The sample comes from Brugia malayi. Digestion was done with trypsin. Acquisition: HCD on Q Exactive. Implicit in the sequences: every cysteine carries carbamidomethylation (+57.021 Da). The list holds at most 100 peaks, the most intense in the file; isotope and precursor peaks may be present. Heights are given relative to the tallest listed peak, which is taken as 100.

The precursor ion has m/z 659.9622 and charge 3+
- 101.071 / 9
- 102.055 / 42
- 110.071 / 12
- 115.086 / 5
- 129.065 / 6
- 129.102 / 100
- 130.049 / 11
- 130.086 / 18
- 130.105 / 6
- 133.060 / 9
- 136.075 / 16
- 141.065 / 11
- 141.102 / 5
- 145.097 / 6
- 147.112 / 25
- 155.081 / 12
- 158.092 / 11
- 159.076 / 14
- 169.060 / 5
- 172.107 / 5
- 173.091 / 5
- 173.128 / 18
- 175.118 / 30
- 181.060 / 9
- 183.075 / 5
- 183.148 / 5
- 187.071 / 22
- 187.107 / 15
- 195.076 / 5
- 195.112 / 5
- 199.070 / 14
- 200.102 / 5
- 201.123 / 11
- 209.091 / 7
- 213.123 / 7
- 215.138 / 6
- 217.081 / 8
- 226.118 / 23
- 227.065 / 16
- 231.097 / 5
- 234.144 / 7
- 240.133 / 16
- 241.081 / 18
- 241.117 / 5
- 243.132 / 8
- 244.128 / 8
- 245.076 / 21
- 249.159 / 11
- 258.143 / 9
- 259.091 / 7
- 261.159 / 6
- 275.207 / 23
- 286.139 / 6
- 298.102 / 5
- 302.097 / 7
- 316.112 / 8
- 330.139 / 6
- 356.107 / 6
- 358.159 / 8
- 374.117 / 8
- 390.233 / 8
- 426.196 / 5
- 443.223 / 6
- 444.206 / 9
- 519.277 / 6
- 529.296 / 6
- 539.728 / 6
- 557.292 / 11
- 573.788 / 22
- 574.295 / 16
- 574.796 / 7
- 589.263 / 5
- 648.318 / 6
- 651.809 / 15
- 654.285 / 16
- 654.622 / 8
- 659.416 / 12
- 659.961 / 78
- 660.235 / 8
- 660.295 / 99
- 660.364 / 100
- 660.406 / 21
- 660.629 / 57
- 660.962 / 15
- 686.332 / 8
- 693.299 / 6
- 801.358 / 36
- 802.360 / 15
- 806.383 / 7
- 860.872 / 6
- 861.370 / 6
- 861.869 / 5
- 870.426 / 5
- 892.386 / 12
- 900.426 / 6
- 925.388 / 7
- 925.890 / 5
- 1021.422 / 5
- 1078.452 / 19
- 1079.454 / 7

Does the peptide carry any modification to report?
None.

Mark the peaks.
immonium E: 102.055
y1-H2O: 129.102
y1-NH3: 130.086
y1-H2O 13C: 130.105
y1: 147.112
y3-NH3^2: 187.107
b2-H2O: 240.133
b2-NH3: 241.117
b2: 258.143
y2: 275.207
VGE internal: 286.139
EGE-H2O internal: 298.102
GED internal: 302.097
EGE internal: 316.112
EDE-H2O internal: 356.107
IED internal: 358.159
EDE internal: 374.117
y3: 390.233
b4-H2O: 426.196
b4: 444.206
y4: 519.277
a5: 529.296
y9^2: 539.728
b5: 557.292
y10^2: 589.263
y5: 648.318
precursor-NH3^3: 654.285
precursor-NH3^3 13C: 654.622
precursor^3: 659.961
precursor^3 13C: 660.295
precursor^3 13C2: 660.629
precursor^3 13C3: 660.962
b6: 686.332
b7: 801.358
b7 13C: 802.360
y15^2: 860.872
y15^2 13C: 861.370
y15^2 13C2: 861.869
y7: 892.386
b8: 900.426
y16^2: 925.388
y16^2 13C: 925.890
y8: 1021.422
y9: 1078.452
y9 13C: 1079.454

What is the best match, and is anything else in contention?
KEGEIEDVGEDEEEDKK
P(correct): 0.99

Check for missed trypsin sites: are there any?
2 (after K1 and K16).

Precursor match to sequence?
Expected m/z 659.9639; deviation -2.6 ppm.

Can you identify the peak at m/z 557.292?
The identity of the m/z 557.292 peak is b5: the first 5 residues (KEGEI), charge 1+.

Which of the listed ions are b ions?
b2, b4, b5, b6, b7 and b8.